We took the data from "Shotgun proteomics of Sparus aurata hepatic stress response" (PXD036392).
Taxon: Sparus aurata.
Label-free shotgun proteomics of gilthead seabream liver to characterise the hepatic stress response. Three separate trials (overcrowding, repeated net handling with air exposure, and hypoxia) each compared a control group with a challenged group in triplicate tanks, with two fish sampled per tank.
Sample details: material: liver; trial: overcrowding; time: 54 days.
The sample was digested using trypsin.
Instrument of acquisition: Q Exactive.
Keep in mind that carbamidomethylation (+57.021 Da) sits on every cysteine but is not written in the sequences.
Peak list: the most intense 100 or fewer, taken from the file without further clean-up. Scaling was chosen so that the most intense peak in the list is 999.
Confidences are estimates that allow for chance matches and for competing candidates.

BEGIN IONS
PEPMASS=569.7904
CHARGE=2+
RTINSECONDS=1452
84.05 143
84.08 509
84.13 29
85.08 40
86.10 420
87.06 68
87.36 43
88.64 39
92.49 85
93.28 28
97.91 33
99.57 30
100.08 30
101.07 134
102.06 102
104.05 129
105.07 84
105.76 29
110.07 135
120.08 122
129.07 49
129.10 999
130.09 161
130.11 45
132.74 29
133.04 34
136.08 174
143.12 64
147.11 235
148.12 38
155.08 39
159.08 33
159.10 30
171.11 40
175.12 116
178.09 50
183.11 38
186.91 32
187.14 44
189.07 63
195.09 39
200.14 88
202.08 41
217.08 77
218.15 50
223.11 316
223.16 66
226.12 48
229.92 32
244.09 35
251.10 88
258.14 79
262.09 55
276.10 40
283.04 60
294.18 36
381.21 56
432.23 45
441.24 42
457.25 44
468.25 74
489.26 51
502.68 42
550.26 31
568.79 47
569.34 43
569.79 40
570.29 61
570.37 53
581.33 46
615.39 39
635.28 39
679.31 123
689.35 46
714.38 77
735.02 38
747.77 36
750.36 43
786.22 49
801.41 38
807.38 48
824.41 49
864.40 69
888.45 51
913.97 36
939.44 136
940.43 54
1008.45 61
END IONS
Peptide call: AKDQDLSSFK - 99%
Formula: C49H79N13O18
Theoretical neutral mass: 1137.5666 Da
Intensity explained: 46%
Observed mass: 1137.566 Da
Matched peaks:
147.11,y1
294.18,y2
381.21,y3
468.25,y4
581.33,y5
824.41,y7
939.44,y8
200.14,b2
129.10,y1-H2O
130.09,y1-NH3
183.11,b2-NH3
569.79,precursor^2
84.05,imm(Q-NH3)
84.08,imm(K-NH3)
86.10,imm(L/I)
101.07,imm(Q)
120.08,imm(F)
85.08,imm(K-NH3) iso1
130.11,y1-H2O iso1
148.12,y1 iso1
Likely interfering peptide: MGSGGAGGQFDR [z=2] - y1 175.12, b2 189.07, b3 276.10, y6 679.31, y7 750.36, y8 807.38, y9 864.40, y11 1008.45